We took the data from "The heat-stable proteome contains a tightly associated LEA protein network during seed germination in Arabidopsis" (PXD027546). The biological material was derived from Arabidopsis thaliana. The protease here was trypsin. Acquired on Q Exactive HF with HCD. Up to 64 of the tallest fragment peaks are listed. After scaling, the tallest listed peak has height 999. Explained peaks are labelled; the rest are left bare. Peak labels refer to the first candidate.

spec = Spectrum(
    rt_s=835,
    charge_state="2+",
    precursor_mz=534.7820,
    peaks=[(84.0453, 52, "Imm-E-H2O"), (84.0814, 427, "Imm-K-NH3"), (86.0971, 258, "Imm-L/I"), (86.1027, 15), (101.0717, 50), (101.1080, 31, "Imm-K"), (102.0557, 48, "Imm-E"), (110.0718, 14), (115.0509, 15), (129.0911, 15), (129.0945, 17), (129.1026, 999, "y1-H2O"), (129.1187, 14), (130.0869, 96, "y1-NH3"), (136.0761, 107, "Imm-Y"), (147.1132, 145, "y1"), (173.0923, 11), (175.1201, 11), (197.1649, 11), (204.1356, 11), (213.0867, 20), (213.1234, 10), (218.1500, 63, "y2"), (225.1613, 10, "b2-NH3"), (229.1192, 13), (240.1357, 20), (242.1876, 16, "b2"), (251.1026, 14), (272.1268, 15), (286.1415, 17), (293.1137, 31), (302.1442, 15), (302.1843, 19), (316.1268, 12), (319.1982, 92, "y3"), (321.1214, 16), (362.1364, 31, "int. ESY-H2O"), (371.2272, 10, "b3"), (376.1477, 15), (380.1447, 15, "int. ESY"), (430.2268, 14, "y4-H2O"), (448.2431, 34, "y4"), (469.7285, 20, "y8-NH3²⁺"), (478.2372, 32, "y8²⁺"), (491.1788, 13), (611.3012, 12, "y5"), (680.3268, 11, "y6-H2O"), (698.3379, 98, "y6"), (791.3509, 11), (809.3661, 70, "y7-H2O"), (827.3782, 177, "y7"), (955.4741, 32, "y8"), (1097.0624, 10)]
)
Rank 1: IKESYETAK
Confidence: very strong
Could also be: none
Molecular formula: C47H77N11O17; Theoretical neutral mass: 1067.5499 Da; Error: -0.4 ppm; Bonds covered: 8 of 8; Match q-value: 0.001